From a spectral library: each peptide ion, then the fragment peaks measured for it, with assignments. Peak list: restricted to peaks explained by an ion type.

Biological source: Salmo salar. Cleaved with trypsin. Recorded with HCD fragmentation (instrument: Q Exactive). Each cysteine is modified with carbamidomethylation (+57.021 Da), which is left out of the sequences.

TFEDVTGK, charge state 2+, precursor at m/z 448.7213
102.06=5 immonium E;120.08=36 immonium F;129.10=64 y1-H2O;130.09=26 y1-NH3;147.11=44 y1;186.12=8 y2-H2O;187.11=5 y2-NH3;204.13=21 y2;221.13=100 a2;240.13=5 VTG-H2O internal;
249.12=12 b2;258.14=12 VTG internal;305.18=25 y3;316.15=8 y6-NH3 2+;404.25=9 y4;519.27=12 y5;630.30=7 y6-H2O;648.32=30 y6
Match probability: 0.99

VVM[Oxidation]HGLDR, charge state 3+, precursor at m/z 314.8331
110.07=59 immonium H;112.09=8 immonium R-NH3;158.09=13 y1-NH3;171.15=30 a2;175.12=93 y1;272.14=8 y2-H2O;273.12=11 y2-NH3;290.15=25 y2;299.16=100 y5 2+;340.68=47 y6-CH4SO 2+;
372.68=41 y6 2+;390.21=25 y7-CH4SO 2+;403.23=9 y3;422.21=13 y7 2+;460.25=89 y4;597.31=64 y5
Match probability: 0.99